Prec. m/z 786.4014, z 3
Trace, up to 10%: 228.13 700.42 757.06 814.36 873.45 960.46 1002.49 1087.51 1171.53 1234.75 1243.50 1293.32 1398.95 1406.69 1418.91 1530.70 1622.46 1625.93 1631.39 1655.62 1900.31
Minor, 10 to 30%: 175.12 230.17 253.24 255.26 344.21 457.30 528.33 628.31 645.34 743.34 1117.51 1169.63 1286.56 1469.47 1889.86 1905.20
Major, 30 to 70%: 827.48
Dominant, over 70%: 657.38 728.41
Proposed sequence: [TMT6plex]-NIAEAVINDADELDAEGGRR (almost certain, 99%)
Modified residues: a TMT 6/10/11-plex tag on the N-terminus
Theoretical neutral mass: 2356.1822 Da
Precursor mass error: +0.1 ppm
Intensity explained: 72%
Bond coverage: 12 of 19
Neutral mass: 2356.182 Da
Peak identities: y1 at 175.12, internal IN at 228.13, whole tag at 230.17, b1 at 344.21, b2 at 457.30, b3 at 528.33, y6-17 at 628.31, y6 at 645.34, b4 at 657.38, a5 at 700.42, b5 at 728.41, y7-17 at 743.34, b6 at 827.48, y8 at 873.45, y9 at 1002.49, y10 at 1117.51, b9 at 1169.63, y11-17 at 1171.53, y12-17 at 1286.56, y14 at 1530.70

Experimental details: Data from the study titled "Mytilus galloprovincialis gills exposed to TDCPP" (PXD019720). organism=Mytilus galloprovincialis. Mediterranean mussels were exposed for 7 and 28 days to seawater (control), an acetone solvent control, or 10 µg/L of the flame retardant TDCPP, and their gill proteomes were compared. Gill protein pools from the six treatments were labelled with TMT 6-plex, with one pool per treatment in each of three multiplexed experiments. Each experiment was split into eight high-pH reversed-phase fractions. Conditions of this sample: run type: fraction series; material: gills; mixed conditions: control, solvent control (acetone) and TDCPP 10 µg/L at 7 and 28 days; extract: high pH reversed-phase peptide fraction; fraction: fraction 1. The enzyme used for digestion was trypsin. MS used: LTQ Orbitrap Elite.